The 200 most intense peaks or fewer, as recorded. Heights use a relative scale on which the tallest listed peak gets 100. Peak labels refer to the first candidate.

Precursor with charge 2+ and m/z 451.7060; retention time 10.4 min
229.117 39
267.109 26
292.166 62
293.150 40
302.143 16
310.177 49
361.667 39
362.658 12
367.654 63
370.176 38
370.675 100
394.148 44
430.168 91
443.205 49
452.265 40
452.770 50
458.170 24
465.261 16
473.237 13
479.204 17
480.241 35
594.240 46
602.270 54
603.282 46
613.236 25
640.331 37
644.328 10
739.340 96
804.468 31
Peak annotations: 430.168 -> b3; 473.237 -> y4
Sequences that fit:
1. NEWPNDK | 60%
Precursor neutral mass: 901.397 Da

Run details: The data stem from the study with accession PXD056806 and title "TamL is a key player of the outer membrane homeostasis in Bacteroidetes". Organism of origin: Flavobacterium johnsoniae. Sample conditions: medium: CYE medium. The protease here was trypsin. The instrument was timsTOF Pro.